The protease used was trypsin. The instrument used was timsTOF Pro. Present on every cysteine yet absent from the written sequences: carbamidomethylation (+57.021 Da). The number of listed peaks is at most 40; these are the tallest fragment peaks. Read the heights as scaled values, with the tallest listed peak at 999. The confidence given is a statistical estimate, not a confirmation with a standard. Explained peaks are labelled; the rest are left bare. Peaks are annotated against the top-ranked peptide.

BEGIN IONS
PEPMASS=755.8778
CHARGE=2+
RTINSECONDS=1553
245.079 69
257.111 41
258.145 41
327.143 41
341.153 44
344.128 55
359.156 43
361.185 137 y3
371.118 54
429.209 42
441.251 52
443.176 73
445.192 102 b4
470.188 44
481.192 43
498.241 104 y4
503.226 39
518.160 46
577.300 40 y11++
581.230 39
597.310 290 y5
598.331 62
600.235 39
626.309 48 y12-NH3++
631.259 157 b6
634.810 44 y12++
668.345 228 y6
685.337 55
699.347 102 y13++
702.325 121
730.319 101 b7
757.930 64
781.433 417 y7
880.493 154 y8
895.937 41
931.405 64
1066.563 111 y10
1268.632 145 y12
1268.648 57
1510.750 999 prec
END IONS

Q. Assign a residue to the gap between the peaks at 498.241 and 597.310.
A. For a gap of 99.069, the match is valine (V), with residue mass 99.068.

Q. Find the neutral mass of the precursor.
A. A neutral mass of 1509.741 Da follows from (m/z − 1.00728) × 2.

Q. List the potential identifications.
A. IEDSGEVLAVHADR
Match confidence: 0.99
Other possibilities: none